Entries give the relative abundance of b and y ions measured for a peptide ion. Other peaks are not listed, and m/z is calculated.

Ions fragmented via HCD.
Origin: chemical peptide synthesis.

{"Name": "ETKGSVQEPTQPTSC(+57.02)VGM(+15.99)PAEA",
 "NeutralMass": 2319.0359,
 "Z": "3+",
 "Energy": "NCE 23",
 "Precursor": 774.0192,
 "mzs": [219.098,290.135,387.187,430.211,503.246,534.223,593.291,602.314,730.373,735.857,815.872,859.416,865.407,893.917,967.435,1051.480,1057.516,1135.476,1185.575],
 "intensities": [216,53,999,58,55,51,248,48,193,55,96,513,88,275,869,175,65,234,417],
 "ion": ["y2","y3","y4","b8^2","b5","y5","b11^2","b6","b7","b14^2","b15^2","b8","b16^2","b17^2","b18^2","b20^2","b10","y11","b11"]}

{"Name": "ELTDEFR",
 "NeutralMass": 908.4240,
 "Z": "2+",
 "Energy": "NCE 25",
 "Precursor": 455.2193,
 "mzs": [175.119,243.134,283.632,322.187,334.156,344.182,390.698,451.230,459.209,566.257,588.251,667.305,780.389],
 "intensities": [119,135,10,395,546,8,25,419,2,619,3,999,32],
 "ion": ["y1","b2","y4^2","y2","y5^2","b3","y6^2","y3","b4","y4","b5","y5","y6"]}

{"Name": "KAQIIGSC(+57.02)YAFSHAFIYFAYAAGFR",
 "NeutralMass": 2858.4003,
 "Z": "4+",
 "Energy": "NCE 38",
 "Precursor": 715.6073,
 "mzs": [110.071,175.119,200.139,322.187,379.209,441.282,450.246,521.283,554.366,684.346,732.359,755.383,767.877,841.411,897.953,902.452,979.485,1326.651],
 "intensities": [531,589,85,71,414,175,706,999,167,803,290,567,724,524,333,215,138,78],
 "ion": ["imm H","y1","b2","y2","y3","b4","y4","y5","b5","y6","b13^2","y7","b14^2","b15^2","b16^2","y8","b17^2","b12"]}

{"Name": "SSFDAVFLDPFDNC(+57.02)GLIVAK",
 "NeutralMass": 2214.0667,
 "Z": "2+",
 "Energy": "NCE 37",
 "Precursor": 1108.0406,
 "mzs": [147.113,175.071,218.150,317.218,322.140,430.302,437.167,508.204,543.386,600.408,607.272,617.318,760.439,874.482,989.508,1233.630,1348.657,1461.741],
 "intensities": [403,408,570,698,161,564,806,778,112,372,353,116,218,343,184,999,209,214],
 "ion": ["y1","b2","y2","y3","b3","y4","b4","b5","y5","y6","b6","y11^2","y7","y8","y9","y11","y12","y13"]}

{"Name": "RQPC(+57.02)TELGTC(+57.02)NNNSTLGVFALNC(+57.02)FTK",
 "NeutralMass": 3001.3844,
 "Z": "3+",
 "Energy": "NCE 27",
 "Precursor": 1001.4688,
 "mzs": [147.113,285.167,395.229,542.250,555.260,643.298,669.302,716.309,772.341,773.330,782.387,816.846,843.419,853.424,885.425,923.912,942.446,1000.492,1043.494,1075.491,1099.560,1156.582,1203.525,1269.666,1317.567,1370.714,1431.610,1457.746,1571.789],
 "intensities": [67,225,76,58,103,69,231,51,198,126,203,77,57,298,352,48,121,999,126,87,150,688,64,253,55,101,101,134,61],
 "ion": ["y1","b2","y3","b4","y4","b5","y5","b12^2","b6","b13^2","y6","b14^2","y15^2","y7","b7","b16^2","b8","y8","b9","b19^2","y9","y10","b10","y11","b11","y12","b12","y13","y14"]}

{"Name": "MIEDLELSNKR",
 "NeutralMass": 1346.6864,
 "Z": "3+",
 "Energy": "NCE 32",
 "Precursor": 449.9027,
 "mzs": [175.119,245.132,252.648,303.214,309.190,373.711,417.257,430.253,487.767,489.201,504.289,552.288,608.830,617.373,746.416,859.500,974.527,1103.569],
 "intensities": [296,167,24,90,130,96,171,242,306,52,999,535,223,995,809,314,364,118],
 "ion": ["y1","b2","y4^2","y2","y5^2","y6^2","y3","y7^2","y8^2","b4","y4","y9^2","y10^2","y5","y6","y7","y8","y9"]}

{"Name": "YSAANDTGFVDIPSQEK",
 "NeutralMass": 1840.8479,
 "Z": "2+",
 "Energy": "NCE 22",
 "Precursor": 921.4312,
 "mzs": [147.113,251.103,276.155,322.140,393.177,404.214,491.246,507.220,588.299,622.247,701.383,723.294,725.346,760.865,780.316,796.384,816.410,839.900,915.478,927.384,1026.453,1062.547,1119.568,1141.480,1220.616,1254.564,1335.643,1449.686,1520.723,1591.760,1695.750],
 "intensities": [19,18,38,51,64,20,26,41,999,87,150,48,17,38,23,89,237,31,178,42,60,78,231,101,188,264,143,177,38,19,19],
 "ion": ["y1","b2","y2","b3","b4","y3","y4","b5","y5","b6","y6","b7","y13^2","y14^2","b8","y15^2","y7","y16^2","y8","b9","b10","y9","y10","b11","y11","b12","y12","y13","y14","y15","b16"]}

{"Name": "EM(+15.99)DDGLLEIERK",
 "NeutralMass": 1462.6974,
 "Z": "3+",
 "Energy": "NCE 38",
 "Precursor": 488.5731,
 "mzs": [147.113,152.111,273.174,277.085,303.214,337.695,394.237,432.257,479.290,536.803,545.341,564.161,594.317,674.383,677.245,787.467,900.551,957.573],
 "intensities": [203,20,50,23,224,42,134,374,55,17,742,23,47,999,45,633,23,64],
 "ion": ["y1","y2^2","y4^2","b2","y2","y5^2","y6^2","y3","y8^2","y9^2","y4","b5","y10^2","y5","b6","y6","y7","y8"]}

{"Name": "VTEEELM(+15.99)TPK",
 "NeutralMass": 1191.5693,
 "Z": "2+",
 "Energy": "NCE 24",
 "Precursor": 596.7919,
 "mzs": [147.113,201.123,244.166,330.166,345.213,459.209,492.249,496.734,547.258,605.333,701.335,734.375,848.371,863.418,949.418,992.461,1093.508],
 "intensities": [9,574,139,64,155,102,209,181,421,278,59,348,45,535,48,999,234],
 "ion": ["y1","b2","y2","b3","y3","b4","y4","y8^2","y9^2","y5","b6","y6","b7","y7","b8","y8","y9"]}

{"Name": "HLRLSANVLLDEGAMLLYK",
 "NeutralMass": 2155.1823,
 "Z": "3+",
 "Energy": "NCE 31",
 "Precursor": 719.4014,
 "mzs": [147.113,251.150,310.176,339.706,396.727,423.260,446.262,502.804,536.344,559.346,616.859,667.385,709.891,745.410,792.448,795.443,810.930,891.516,924.486,1004.600,1039.513,1152.597,1265.681],
 "intensities": [78,144,110,22,591,97,999,365,74,72,120,37,80,95,391,199,91,344,178,181,416,300,86],
 "ion": ["y1","b2","y2","b6^2","b7^2","y3","b8^2","b9^2","y4","b10^2","b11^2","y5","b13^2","b14^2","b7","y7","b15^2","b8","y8","b9","y9","y10","y11"]}

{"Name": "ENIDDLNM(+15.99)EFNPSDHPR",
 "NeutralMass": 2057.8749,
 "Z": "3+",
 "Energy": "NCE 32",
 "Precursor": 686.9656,
 "mzs": [175.119,244.093,272.172,306.148,354.675,357.177,409.231,411.696,472.204,485.230,524.258,587.231,611.290,623.269,680.291,700.315,708.342,736.833,794.346,814.358,822.385,851.860,908.402,969.454,1098.496,1245.532],
 "intensities": [82,401,414,11,247,36,365,47,9,28,95,32,119,85,255,10,999,157,170,16,386,400,123,259,150,18],
 "ion": ["y1","b2","y2","y5^2","y6^2","b3","y3","y7^2","b4","y8^2","y4","b5","y5","y10^2","y11^2","b6","y6","y12^2","y13^2","b7","y7","y14^2","y15^2","y8","y9","y10"]}

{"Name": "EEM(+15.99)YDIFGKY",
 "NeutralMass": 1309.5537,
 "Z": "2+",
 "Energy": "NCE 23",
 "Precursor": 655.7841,
 "mzs": [182.081,259.092,310.176,367.198,406.128,453.224,514.266,526.742,565.247,569.191,591.263,627.350,684.218,742.377,797.302,905.440,944.371,1001.392,1052.476,1129.487,1181.518],
 "intensities": [268,103,152,804,92,3,999,223,28,17,41,233,44,356,95,361,70,38,162,13,6],
 "ion": ["y1","b2","y2","y3","b3","y7^2","y4","y8^2","b9^2","b4","y9^2","y5","b5","y6","b6","y7","b7","b8","y8","b9","y9"]}